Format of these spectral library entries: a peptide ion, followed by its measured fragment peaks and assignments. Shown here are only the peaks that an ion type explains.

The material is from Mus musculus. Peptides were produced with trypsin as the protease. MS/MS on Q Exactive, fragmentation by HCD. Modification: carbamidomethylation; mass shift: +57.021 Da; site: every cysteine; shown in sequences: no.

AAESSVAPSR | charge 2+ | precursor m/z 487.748
70.07 100 imm. P
72.08 40 imm. V
84.04 46 imm. E-H2O
102.05 64 imm. E
115.09 64 a2
143.08 99 b2
158.09 15 y1-NH3
175.12 60 y1
342.18 22 y3-NH3
359.20 66 y3
430.24 92 y4
529.31 51 y5
616.34 63 y6
703.37 88 y7
832.41 38 y8
Match probability: 0.99

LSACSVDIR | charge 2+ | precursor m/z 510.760
72.08 11 imm. V
86.10 100 imm. L/I
88.04 3 imm. D
112.09 4 imm. R-NH3
133.04 5 imm. C(cam)
158.09 3 y1-NH3
173.13 12 a2
175.12 25 y1
183.11 8 b2-H2O
201.12 7 b2
254.15 3 b3-H2O
288.20 37 y2
502.30 4 y4
589.33 10 y5
749.36 8 y6
820.40 9 y7
907.43 6 y8
Match probability: 0.99

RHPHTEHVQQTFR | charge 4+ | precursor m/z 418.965
120.08 45 imm. F
175.12 73 y1
207.12 24 internal HP-CO
221.10 22 internal HT-H2O
235.12 50 internal HP
239.11 15 internal HT
266.17 41 a2
277.14 29 b2-NH3
294.17 100 b2
299.15 18 b7(3+)
305.16 24 y2-NH3
322.19 34 y2
331.17 28 y5-H2O(2+)
350.15 19 internal HTE-H2O
368.16 33 internal HTE
379.69 29 b6(2+)
423.23 65 y3
439.21 15 b7-H2O(2+)
448.22 66 b7(2+)
449.73 21 y7-NH3(2+)
458.24 23 y7(2+)
534.27 25 y4-NH3
551.29 83 y4
602.27 15 internal PHTEH
632.81 15 y10-H2O(2+)
662.32 65 y5-NH3
679.35 74 y5
730.37 27 a6
758.37 69 b6
778.42 44 y6
915.48 21 y7
Match probability: 0.99

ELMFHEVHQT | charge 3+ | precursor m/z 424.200
101.07 42 imm. Q
102.05 21 a1
104.05 100 imm. M
110.07 87 imm. H
120.07 17 y1
120.08 69 imm. F
215.14 23 a2
230.11 43 y2-H2O
231.10 23 y2-NH3
248.12 16 y2
366.18 31 internal HEV
366.67 19 y6-H2O(2+)
367.17 31 y6-NH3(2+)
375.68 36 y6(2+)
385.18 25 y3
394.17 11 b6(2+)
414.18 12 internal FHE
416.17 24 internal MFH
440.70 17 y7-NH3(2+)
449.21 22 y7(2+)
503.23 20 b4-H2O
513.24 15 internal FHEV
595.28 11 y5-H2O
596.27 13 y5-NH3
613.29 25 y5
750.36 11 y6
Match probability: 0.99